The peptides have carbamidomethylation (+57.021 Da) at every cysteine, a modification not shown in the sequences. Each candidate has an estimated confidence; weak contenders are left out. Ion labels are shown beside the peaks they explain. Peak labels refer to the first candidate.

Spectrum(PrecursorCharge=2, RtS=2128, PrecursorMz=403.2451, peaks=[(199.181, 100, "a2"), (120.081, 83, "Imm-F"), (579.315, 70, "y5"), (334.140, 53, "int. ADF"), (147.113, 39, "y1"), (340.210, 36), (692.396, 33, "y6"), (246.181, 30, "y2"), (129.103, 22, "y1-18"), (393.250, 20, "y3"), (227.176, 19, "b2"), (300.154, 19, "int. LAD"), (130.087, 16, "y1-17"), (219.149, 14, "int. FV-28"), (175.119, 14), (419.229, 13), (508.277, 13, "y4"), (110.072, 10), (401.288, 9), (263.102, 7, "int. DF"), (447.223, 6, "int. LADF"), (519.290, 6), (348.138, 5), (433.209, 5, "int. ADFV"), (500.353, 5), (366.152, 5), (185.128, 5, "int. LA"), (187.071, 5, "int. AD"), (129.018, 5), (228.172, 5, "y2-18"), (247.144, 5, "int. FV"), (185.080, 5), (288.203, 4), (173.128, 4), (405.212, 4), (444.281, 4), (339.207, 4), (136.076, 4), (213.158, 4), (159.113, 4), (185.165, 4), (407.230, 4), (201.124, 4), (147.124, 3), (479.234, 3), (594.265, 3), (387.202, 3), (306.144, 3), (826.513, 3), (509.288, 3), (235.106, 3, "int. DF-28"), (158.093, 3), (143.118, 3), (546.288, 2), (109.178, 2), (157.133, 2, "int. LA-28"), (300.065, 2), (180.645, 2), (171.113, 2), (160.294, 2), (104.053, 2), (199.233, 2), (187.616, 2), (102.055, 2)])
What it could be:
1. LLADFVK, probability 0.99
Modifications: none | Calculated mass: 804.4745 Da | Precursor mass error: +1.4 ppm | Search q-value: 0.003 | Precursor neutral mass: 804.476 Da | Residues the ladder does not order: none

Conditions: Enzymatic digestion was performed using trypsin. Instrument = Q Exactive HF; fragmentation = HCD.